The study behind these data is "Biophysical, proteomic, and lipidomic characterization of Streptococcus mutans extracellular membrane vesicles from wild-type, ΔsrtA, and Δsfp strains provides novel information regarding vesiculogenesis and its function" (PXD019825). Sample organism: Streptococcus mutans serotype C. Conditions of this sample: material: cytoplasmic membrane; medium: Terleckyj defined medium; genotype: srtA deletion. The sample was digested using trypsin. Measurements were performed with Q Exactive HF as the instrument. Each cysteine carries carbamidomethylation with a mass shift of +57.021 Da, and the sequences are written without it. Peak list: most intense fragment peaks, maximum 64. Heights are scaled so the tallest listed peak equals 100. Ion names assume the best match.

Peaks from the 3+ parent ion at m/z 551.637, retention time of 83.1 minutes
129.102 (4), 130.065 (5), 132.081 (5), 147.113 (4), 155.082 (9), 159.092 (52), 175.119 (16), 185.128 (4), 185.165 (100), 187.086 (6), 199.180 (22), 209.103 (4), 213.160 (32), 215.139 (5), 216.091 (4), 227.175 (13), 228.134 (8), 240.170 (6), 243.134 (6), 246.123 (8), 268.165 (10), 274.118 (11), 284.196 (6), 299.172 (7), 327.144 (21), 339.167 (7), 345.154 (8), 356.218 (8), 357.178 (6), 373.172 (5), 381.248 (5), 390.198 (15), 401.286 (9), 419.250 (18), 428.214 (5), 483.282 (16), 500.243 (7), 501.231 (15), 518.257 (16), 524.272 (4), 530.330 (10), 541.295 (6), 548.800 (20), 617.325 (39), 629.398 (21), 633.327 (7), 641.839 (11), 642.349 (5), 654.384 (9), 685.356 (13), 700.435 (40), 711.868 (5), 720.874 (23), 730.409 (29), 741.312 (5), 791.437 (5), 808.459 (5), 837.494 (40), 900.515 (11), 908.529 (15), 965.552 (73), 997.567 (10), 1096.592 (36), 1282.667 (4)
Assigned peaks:
175.119: y1 +R
401.286: y3 +LL
530.330: y4 +E
629.398: y5 +V
700.435: y6 +A
837.494: y7 +H
419.250: y7^2
908.529: y8 +A
965.552: y9 +G
483.282: y9^2
1096.592: y10 +M
548.800: y10^2
1282.667: y11 +W
641.839: y11^2
685.356: y12^2 +S
720.874: y13^2 +A
213.160: b2 +VI
284.196: b3 +A
633.327: y11-NH3^2
711.868: y13-H2O^2
185.165: a2
185.128: internal-IA
209.103: internal-AH
215.139: internal-EL-CO
243.134: internal-EL
246.123: internal-SW-CO
274.118: internal-SW
327.144: internal-ASW-H2O
345.154: internal-ASW
159.092: Imm-W
Top hit: VIASWMGAHAVELLR (99%)
Molecular formula: C75H121N21O19S | Monoisotopic mass: 1651.8868 Da | Cleavages seen: 12 of 14 | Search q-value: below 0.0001 | Protein: ATP-dependent 6-phosphofructokinase (pfkA, Q8DTX6) | Position in protein: 264-278 | Species: Streptococcus mutans | Stretches of unproven order: V1-I2
Likely also present: LLELNAPGIIVQNEK (3+), giving y1 147.113, b2 227.175, b3 356.218, y3 390.198, y4 518.257, y5 617.325, b6 654.384, y6 730.409, b8 808.459, y8 900.515, y9 997.567